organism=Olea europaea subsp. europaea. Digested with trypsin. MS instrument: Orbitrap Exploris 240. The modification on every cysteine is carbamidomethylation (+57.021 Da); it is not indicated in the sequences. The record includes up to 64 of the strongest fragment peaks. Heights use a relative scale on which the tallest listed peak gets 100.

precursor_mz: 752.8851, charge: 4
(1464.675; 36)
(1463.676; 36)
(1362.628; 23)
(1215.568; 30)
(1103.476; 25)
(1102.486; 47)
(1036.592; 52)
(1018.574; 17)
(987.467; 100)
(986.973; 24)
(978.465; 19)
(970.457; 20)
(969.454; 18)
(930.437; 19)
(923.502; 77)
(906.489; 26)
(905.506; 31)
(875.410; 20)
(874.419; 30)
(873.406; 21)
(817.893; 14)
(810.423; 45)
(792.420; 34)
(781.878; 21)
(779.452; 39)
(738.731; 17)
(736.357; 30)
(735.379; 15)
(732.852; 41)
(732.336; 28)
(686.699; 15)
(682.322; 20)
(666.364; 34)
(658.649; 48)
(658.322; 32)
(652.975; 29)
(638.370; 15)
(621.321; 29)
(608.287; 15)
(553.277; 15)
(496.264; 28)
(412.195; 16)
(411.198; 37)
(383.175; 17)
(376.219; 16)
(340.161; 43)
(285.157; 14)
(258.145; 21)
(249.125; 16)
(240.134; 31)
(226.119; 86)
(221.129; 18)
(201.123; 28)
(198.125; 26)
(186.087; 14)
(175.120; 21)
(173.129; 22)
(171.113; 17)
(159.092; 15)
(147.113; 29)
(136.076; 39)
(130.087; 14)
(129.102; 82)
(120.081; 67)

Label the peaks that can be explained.
| m/z | ion |
|---|---|
| 147.113 | y1 +K |
| 376.219 | y3 +TQ |
| 621.321 | y6 +TGS |
| 736.357 | y7 +D |
| 873.406 | y8 +H |
| 987.467 | y9 +N |
| 1102.486 | y10 +D |
| 1215.568 | y11 +I |
| 608.287 | y11(2+) |
| 1362.628 | y12 +F |
| 1463.676 | y13 +T |
| 732.336 | y13(2+) |
| 781.878 | y14(2+) +V |
| 874.419 | y16(2+) +NA |
| 986.973 | y18(2+) +PQ |
| 658.322 | y18(3+) |
| 258.145 | b2 +EK |
| 810.423 | b8 |
| 923.502 | b9 +I |
| 1036.592 | b10 +L |
| 129.102 | y1-18 |
| 130.087 | y1-17 |
| 969.454 | y9-18 |
| 978.465 | y18-17(2+) |
| 240.134 | b2-18 |
| 735.379 | b7-18 |
| 792.420 | b8-18 |
| 905.506 | b9-18 |
| 906.489 | b9-17 |
| 1018.574 | b10-18 |
| 171.113 | int IG |
| 173.129 | int VT-28 |
| 186.087 | int NA |
| 198.125 | int PQ-28 |
| 201.123 | int VT |
| 221.129 | int TF-28 |
| 226.119 | int PQ |
| 249.125 | int TF |
| 285.157 | int NAV |
| 340.161 | int PQN |
| 383.175 | int PPGM |
| 411.198 | int PQNA |
| 496.264 | int PPGMI |
| 120.081 | immonium F |
| 970.457 | y9-18 M+1 |
| 1464.675 | y13 M+1 |

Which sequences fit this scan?
EKPPGMIGILPQNAVTFIDNHDTGSTQK
Estimated confidence: confident

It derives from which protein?
Alpha-amylase (OLEA9_A096404, A0A8S0RI73), residues 290 to 317 (not unique: other genes encoding it, 1).

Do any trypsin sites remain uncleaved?
Missed sites: 0.